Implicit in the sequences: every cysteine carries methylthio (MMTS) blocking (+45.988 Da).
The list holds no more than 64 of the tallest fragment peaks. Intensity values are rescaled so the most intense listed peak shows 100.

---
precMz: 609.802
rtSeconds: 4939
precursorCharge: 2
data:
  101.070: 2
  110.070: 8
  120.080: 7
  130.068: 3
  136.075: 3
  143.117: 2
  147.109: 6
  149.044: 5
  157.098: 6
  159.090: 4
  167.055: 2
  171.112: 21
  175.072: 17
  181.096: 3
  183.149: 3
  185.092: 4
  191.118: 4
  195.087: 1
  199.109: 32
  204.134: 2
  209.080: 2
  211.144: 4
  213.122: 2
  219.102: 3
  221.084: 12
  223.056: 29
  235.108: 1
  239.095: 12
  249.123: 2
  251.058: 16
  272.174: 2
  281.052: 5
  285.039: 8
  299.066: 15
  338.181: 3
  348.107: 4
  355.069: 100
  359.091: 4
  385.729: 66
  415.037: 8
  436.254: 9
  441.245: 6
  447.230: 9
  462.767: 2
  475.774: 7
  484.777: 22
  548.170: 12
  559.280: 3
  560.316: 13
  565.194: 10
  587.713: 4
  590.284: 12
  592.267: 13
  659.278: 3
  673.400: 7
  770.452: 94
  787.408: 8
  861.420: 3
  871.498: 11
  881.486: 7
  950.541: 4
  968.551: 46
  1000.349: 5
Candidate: TCPTPLIQSGR
Posterior probability: 99%
Formula: C50H87N15O16S2 | Cleavages seen: 7 of 10 | Precursor neutral mass: 1217.589 Da | Specificity: one end was not made by the enzyme | Residues the ladder does not order: Q8-R11
Peak annotations: y7 at 770.452, y7++ at 385.729, y9 at 968.551, int(PT) at 199.109, a2 at 223.056, y9++ at 484.777, int(PT-CO) at 171.112, y5 at 560.316, y8 at 871.498, y8++ at 436.254, y4 at 447.230, y6 at 673.400, y9-H2O++ at 475.774, b3 at 348.107, int(PL) at 211.144, y9-H2O at 950.541, y10++ at 559.280, int(PL-CO) at 183.149, int(PT-H2O) at 181.096, imm. Q at 101.070

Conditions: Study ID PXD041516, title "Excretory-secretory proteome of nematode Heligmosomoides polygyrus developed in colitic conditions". This one is from Heligmosomoides polygyrus bakeri. L4 larvae collected 6 days post infection, cultured in vitro by sex; excretory-secretory proteins trypsin digested; LC-MS/MS on LTQ Orbitrap Elite (HCD); Mascot search against NCBInr Nematoda. Sample details: material: excretory-secretory products; time: L4 stage (6 days post infection). The proteins had been digested by trypsin. Instrument: LTQ Orbitrap Elite.